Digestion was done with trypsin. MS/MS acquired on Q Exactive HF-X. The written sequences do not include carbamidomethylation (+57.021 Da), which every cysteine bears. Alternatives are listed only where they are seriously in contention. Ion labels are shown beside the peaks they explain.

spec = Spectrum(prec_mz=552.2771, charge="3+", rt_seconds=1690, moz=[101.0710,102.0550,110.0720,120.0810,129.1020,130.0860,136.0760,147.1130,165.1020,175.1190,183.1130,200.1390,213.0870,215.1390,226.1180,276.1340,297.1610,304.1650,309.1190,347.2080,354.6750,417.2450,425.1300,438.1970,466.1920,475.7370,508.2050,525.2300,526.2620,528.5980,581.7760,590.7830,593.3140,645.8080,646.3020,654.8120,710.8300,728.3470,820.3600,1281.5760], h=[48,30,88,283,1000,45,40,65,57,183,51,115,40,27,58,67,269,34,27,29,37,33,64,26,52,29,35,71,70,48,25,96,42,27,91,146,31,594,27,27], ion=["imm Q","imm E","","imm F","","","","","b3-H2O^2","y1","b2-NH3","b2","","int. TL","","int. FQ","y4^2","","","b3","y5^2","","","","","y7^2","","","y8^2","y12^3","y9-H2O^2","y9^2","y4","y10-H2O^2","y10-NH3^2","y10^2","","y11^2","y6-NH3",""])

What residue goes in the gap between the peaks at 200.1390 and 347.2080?
A residue mass of 147.0684, that of phenylalanine (F), matches the observed gap of 147.0690.

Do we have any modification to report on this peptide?
Negative.

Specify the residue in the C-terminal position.
R, arginine.

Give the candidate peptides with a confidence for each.
AKFQETLEDFRDR [near certain]